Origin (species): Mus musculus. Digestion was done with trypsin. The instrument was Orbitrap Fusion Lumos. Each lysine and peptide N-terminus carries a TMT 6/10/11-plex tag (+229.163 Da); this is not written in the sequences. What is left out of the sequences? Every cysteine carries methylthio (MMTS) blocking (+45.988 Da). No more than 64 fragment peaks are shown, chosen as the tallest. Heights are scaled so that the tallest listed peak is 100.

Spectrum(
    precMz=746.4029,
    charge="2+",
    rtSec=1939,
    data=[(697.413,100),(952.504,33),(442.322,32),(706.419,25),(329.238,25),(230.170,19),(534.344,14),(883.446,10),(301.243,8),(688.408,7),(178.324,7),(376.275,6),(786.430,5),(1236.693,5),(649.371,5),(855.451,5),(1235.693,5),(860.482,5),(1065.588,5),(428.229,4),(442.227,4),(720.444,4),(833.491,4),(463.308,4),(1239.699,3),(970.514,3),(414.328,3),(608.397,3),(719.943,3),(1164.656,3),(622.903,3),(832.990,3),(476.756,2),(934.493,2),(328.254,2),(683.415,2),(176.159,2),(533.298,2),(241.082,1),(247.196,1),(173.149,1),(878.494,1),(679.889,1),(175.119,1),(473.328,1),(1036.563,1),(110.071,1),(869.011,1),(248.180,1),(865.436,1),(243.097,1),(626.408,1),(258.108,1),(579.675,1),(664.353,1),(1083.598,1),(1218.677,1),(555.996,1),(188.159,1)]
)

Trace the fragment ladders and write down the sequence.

The precursor is at m/z 746.4029, its charge is 2+, and its neutral mass is 1490.791 Da.

y fragments, read from the C-terminus, starting with one water and one proton (19.018):
y1 376.275: +357.257 = K(+229.16)
y2 463.308: +87.033 = S
y3 534.344: +71.036 = A
y4 649.371: +115.027 = D
y5 786.430: +137.059 = H
From the final y ion to the full peptide (MH+): 705.37 = an unassigned stretch

The b ladder begins at 1.007 (a proton) and is read from the N-terminus:
b1 329.238: +328.231 = V with the terminal +229.16
b2 442.322: +113.084 = L/I

Between the cleavages of b 442.322 and y 786.430, by the precursor mass: 264.05 = an unassigned stretch

Sequence with mass gaps: VL[264.05]HDASK. L = Leu or Ile.

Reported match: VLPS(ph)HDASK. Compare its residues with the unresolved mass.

Gap 264.05 -> PS(ph) (264.051)
The peptide's calculated mass is 1490.790 Da.

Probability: 99%
Peak identities:
110.07,immonium H
230.17,intact tag
301.24,a(1)
329.24,b(1)
376.28,y(1)
414.33,a(2)
428.23,y(6)-H3PO4(2+)
442.32,b(2)
463.31,y(2)
476.76,y(7)-H3PO4(2+)
533.30,y(8)-H3PO4(2+)
534.34,y(3)
608.40,b(4)-H3PO4
649.37,y(4)
697.41,prec-H3PO4(2+)
786.43,y(5)
855.45,y(6)-H3PO4
860.48,b(6)-H3PO4
952.50,y(7)-H3PO4
1065.59,y(8)-H3PO4